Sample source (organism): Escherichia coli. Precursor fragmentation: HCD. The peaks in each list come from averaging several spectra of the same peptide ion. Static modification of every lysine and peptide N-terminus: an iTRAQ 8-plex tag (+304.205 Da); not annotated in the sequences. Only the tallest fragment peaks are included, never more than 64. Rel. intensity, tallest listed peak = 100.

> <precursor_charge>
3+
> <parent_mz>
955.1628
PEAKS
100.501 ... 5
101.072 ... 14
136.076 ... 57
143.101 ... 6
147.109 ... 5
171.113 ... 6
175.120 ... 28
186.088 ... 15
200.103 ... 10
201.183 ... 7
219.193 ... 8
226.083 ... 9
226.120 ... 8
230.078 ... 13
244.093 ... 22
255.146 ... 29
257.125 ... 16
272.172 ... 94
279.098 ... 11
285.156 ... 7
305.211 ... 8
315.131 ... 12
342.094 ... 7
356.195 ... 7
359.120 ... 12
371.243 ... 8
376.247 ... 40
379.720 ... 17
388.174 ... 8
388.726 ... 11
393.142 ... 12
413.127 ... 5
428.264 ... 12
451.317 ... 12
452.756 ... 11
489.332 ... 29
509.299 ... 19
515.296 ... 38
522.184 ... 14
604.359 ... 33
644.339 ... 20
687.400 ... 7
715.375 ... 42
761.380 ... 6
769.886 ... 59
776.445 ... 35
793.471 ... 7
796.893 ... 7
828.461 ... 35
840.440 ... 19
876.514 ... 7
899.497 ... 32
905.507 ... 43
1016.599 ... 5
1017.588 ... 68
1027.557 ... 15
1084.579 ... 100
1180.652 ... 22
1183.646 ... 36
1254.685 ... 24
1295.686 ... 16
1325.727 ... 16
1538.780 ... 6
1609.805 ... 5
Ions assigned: y1 +R (175.12), y2 +P (272.17), y3 +V (371.24), y4 +G (428.26), y5 +S (515.30), y6 +E (644.34), y7 +A (715.38), y8 +I (828.46), y9 +A (899.50), y10 +Q (1027.56), y11 +G (1084.58), y12 +V (1183.65), y13 +A (1254.69), y14 +A (1325.73), b1 +A (376.25), b2 +I (489.33), b3 +D (604.36), b5 +TA (776.45), b7 +QI (1017.59), b8 +Y (1180.65), b9 +D (1295.69), b11 +NE (1538.78), b12 +A (1609.81), y2-NH3 (255.15), b4-H2O (687.40), int AV (171.11), int GQ (186.09), int AQ (200.10), int NE-H2O (226.08), int DN (230.08), int NE (244.09), int GQA (257.13), int YD (279.10), int VGQ (285.16), int NEA (315.13), int AVGQ (356.20), int DNE (359.12), int YDN (393.14), int YDNE (522.18), imm. Q (101.07), imm. Y (136.08), intact tag (305.21)
Ranked matches:
1) AIDTAQIYDNEAAVGQAIAESGVPR 0.99
Molecular formula: C116[13C]7H199N34[15N]O43
Calculated mass: 2862.4666 Da
Backbone bonds with an ion: 21 of 24